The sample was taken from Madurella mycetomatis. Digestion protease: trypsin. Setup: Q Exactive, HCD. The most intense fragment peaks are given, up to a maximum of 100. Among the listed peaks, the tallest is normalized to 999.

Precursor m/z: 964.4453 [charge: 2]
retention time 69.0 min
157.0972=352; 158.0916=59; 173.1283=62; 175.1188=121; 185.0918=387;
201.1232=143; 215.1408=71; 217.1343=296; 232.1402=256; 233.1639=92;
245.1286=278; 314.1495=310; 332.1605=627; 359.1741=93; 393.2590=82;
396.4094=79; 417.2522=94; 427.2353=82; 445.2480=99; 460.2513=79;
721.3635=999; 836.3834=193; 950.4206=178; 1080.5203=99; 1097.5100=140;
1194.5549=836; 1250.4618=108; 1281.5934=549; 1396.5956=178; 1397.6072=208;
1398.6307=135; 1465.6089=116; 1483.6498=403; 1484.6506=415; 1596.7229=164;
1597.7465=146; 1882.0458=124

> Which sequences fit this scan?
SPFLSDSPFNDGGFVEGR
P(correct): 0.99

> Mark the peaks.
mz,ion
175.1188,y1
232.1402,y2
460.2513,y4
721.3635,y7
836.3834,y8
950.4206,y9
1097.5100,y10
1194.5549,y11
1281.5934,y12
1396.5956,y13
1483.6498,y14
1596.7229,y15
185.0918,b2
332.1605,b3
445.2480,b4
158.0916,y1-NH3
1465.6089,y14-H2O
314.1495,b3-H2O
427.2353,b4-H2O
157.0972,a2
417.2522,a4
173.1283,internal LS-CO
201.1232,internal LS
217.1343,internal PF-CO
245.1286,internal PF
359.1741,internal PFN
1397.6072,y13 iso1
1484.6506,y14 iso1

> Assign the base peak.
Assignment for m/z 721.3635: y7, i.e. the last 7 residues (GGFVEGR), charge 1+.